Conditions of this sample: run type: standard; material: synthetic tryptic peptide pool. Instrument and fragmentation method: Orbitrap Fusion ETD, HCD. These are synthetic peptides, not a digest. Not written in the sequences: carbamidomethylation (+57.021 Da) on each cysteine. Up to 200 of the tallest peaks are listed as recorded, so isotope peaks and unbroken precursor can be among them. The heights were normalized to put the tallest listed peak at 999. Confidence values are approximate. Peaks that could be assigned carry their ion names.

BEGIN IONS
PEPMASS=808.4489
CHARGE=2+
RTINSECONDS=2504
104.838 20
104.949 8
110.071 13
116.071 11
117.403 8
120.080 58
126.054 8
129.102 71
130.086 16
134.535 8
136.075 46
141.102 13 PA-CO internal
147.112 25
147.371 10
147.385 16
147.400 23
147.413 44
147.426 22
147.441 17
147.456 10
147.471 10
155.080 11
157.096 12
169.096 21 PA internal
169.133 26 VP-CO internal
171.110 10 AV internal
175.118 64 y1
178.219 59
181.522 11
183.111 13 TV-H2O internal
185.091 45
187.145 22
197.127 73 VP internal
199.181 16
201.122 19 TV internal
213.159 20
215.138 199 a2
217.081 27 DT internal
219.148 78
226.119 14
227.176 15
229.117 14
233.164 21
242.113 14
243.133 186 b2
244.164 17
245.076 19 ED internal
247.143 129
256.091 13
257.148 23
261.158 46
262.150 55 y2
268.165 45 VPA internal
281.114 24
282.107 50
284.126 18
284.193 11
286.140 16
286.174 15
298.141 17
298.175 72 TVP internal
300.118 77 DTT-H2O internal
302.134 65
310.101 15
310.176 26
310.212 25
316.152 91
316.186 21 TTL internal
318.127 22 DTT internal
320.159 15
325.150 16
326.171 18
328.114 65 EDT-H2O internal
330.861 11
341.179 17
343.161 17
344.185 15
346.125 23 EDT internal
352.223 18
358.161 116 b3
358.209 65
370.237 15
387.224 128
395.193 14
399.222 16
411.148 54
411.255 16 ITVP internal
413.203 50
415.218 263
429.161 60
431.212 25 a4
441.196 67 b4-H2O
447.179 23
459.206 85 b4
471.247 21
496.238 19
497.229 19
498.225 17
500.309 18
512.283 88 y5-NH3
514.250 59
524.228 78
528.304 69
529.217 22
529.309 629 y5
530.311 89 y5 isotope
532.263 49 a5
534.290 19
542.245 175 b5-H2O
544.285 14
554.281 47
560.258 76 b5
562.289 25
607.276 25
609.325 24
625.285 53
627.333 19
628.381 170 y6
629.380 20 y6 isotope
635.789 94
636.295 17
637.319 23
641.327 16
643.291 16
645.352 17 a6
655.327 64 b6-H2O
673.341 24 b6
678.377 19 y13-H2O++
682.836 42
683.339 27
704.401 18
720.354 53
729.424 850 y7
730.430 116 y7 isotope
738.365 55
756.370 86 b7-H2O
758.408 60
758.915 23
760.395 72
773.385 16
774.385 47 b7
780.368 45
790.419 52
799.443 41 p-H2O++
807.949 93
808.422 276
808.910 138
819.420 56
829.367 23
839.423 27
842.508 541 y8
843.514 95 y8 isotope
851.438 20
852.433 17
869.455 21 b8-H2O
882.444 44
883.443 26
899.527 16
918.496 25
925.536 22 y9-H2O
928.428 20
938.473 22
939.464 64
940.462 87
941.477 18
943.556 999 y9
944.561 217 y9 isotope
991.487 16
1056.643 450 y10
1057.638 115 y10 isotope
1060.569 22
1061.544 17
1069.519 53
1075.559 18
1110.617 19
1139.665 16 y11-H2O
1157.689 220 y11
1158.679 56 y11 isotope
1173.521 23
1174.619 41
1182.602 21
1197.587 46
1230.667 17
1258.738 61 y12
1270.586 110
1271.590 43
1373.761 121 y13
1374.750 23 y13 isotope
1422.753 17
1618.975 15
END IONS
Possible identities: {"LEDTTLTITVPAVSR": 0.99}
PTMs: none
Calculated mass: 1614.8829 Da
Bond coverage: 11 of 14